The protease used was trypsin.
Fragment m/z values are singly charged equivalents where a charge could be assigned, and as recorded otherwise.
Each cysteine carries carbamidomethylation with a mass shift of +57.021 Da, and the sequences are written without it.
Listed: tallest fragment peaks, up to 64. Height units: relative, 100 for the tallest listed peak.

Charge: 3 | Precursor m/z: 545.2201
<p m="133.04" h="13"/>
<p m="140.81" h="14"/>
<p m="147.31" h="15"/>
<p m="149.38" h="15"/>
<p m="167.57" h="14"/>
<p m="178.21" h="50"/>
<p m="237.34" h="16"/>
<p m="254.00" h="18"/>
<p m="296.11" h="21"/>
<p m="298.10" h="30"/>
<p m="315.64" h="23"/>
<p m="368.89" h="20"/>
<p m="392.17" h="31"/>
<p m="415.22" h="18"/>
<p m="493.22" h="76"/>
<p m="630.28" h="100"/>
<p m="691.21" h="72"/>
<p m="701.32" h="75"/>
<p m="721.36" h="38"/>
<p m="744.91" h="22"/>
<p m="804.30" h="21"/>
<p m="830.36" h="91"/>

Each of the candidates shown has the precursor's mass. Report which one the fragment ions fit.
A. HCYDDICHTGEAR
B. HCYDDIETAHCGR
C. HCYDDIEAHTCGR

The answer is C. Number of matched b and y ions: 4 for A, 6 for B and 9 for C.

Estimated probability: 0.99
Peak assignments: y3 392.17; y4 493.22; y5 630.28; y5++ 315.64; y6 701.32; y7 830.36; b2 298.10; b5 691.21; b6 804.30; C(cam) immonium 133.04